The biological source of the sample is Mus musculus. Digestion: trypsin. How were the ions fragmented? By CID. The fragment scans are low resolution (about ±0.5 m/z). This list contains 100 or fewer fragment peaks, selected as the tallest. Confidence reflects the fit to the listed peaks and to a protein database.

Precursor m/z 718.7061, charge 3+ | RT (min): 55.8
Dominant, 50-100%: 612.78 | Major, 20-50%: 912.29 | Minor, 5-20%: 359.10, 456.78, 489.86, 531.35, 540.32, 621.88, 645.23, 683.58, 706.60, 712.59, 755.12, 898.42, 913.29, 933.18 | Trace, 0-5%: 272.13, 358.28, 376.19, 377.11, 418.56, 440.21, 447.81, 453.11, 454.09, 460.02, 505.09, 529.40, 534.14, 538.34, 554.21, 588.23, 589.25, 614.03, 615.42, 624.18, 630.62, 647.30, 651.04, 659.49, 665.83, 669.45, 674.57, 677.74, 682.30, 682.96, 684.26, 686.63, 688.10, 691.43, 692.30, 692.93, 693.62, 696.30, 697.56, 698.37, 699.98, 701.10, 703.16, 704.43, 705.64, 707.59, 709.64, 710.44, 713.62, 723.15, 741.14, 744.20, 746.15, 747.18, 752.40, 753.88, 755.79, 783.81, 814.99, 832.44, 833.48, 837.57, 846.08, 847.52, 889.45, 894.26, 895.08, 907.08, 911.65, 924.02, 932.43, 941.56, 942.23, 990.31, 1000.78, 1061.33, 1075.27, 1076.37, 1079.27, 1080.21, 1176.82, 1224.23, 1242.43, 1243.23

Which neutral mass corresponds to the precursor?
That works out to 2153.096 Da: (m/z − 1.00728) × 3.

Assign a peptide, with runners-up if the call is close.
[+229.1629]-GSEGYLAATYPAVGQTSPR (almost certain)

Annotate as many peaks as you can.
272.13  y2
359.10  y3
456.78  y9^2
460.02  y4
531.35  b9-18^2
538.34  y10^2
540.32  b9^2
588.23  y5
612.78  b10-18^2
621.88  b10^2
645.23  y6
712.59  p-18^3
783.81  b14^2
898.42  b16^2
912.29  y9
913.29  y9 iso1
933.18  b17-18^2
1242.43  b10

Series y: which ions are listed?
y2, y3, y4, y5, y6, y9 and y10.

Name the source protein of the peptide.
Neurofibromin (Nf1, Q04690), residues 2501 to 2519.